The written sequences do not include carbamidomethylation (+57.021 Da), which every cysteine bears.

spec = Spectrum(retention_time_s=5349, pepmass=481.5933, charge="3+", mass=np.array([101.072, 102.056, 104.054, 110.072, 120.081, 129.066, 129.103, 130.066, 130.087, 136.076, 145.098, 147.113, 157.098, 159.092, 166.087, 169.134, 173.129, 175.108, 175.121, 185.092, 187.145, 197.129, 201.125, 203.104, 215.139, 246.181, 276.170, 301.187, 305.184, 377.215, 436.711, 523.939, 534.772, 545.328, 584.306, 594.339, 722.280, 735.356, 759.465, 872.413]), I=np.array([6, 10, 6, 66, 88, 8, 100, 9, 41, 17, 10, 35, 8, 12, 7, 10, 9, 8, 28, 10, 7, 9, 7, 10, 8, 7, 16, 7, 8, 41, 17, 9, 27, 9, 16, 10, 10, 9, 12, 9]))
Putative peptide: FKVPVHDVTDASK
ID confidence: near certain
PTMs: none
Monoisotopic mass: 1441.7565 Da
Intensity explained: 64%
Backbone bonds with an ion: 6 of 12
Protein: Filamin-A (FLNA, P21333)
Position in protein: 1438-1450
Species: Homo sapiens
Observed mass: 1441.758 Da
Interpreted peaks: 110.072 (imm H) | 120.081 (imm F) | 129.103 (y1-H2O) | 130.087 (y1-NH3) | 147.113 (y1) | 169.134 (VP-CO internal) | 173.129 (VT-CO internal) | 197.129 (VP internal) | 201.125 (VT internal) | 276.170 (b2) | 305.184 (y3) | 436.711 (y8++) | 534.772 (y10++) | 584.306 (y11++) | 735.356 (y7) | 872.413 (y8)

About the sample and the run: The sample was obtained from Homo sapiens. Sample details: material: cells; extract: HLA class I bound peptides (immunoprecipitation); fraction: SCX fraction 3. Precursor fragmentation: HCD.